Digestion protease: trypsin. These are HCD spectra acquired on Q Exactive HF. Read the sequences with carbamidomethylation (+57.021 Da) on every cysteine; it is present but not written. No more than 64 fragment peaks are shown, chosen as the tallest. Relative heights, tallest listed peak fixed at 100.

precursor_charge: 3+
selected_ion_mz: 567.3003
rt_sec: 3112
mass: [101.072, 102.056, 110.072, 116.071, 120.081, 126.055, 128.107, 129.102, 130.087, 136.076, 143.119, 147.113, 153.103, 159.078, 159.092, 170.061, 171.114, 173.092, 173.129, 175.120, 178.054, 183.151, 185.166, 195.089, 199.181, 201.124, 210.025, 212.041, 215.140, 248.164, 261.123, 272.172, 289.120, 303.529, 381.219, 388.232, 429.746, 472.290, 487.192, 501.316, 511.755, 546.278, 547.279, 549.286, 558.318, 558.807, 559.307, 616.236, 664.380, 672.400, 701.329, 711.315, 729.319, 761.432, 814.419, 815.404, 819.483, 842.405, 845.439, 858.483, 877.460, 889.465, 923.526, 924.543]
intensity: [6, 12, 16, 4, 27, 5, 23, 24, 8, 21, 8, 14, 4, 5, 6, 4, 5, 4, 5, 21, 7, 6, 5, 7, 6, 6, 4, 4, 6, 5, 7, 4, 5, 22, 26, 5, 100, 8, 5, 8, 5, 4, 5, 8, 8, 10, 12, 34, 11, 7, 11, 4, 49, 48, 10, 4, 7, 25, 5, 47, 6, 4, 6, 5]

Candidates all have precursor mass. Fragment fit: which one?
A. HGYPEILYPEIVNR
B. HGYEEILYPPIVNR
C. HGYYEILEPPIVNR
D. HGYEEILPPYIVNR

HGYEEILPPYIVNR, choice D. Matching b and y ions: 4 for A, 10 for B, 4 for C and 13 for D.

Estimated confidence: 99%
Assignments:
175.120 → y1
388.232 → y3
501.316 → y4
664.380 → y5
761.432 → y6
381.219 → y6^2+
858.483 → y7
429.746 → y7^2+
195.089 → b2
487.192 → b4
616.236 → b5
729.319 → b6
842.405 → b7
711.315 → b6-H2O
701.329 → a6
261.123 → int. PY
102.056 → imm. E
110.072 → imm. H
136.076 → imm. Y